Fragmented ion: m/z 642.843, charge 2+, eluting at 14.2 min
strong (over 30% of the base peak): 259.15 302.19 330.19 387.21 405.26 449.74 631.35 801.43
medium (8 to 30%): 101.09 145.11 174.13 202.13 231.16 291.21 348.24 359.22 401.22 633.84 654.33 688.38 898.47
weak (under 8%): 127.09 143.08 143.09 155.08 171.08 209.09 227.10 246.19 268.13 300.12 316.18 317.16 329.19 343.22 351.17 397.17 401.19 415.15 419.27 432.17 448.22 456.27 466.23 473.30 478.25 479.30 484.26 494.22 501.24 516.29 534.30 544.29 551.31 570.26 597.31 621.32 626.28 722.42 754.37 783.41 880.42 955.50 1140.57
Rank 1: [iTRAQ4plex]-GGAGPP[Oxidation]GPEGGK[iTRAQ4plex] 90%
Formula: C49[13C]6H89N15[15N]2O18; Calculated mass: 1283.6713 Da; Protein: Collagen alpha-1(III) chain (COL3A1, P02461); Position in protein: 696-707; Organism: Homo sapiens; Stretches of unproven order: none
Peak assignments: 387.21: b4, 405.26: y3, 449.74: y8++, 302.19: a3, 330.19: b3, 631.35: y5, 801.43: y7, 259.15: b2, 688.38: y6, 291.21: y1, 348.24: y2, 202.13: b1, 633.84: precursor-H2O++, 898.47: y8, 654.33: b7, 359.22: a4, 231.16: a2, 174.13: a1, 401.22: y7++, 145.11: whole tag, 955.50: y9, 484.26: b5, 171.08: internal P[Oxidation]G, 516.29: y4-H2O, 494.22: internal PP[Oxidation]GPE, 597.31: b6, 534.30: y4, 143.08: internal P[Oxidation]G-CO, 880.42: b9, 155.08: internal GP, 227.10: internal PE, 397.17: internal P[Oxidation]GPE, 783.41: y7-H2O, 127.09: internal GP-CO, 456.27: a5, 209.09: internal PE-H2O, 268.13: internal GPP[Oxidation], 478.25: y9++

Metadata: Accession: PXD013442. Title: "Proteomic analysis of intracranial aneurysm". Biological source: Homo sapiens. Conditions of this sample: material: brain vessel tissue; groups in itraq mix: control and three intracranial aneurysm subgroups (pooled). The proteins had been digested by trypsin. Acquisition details: instrument LTQ Orbitrap, fragmentation HCD.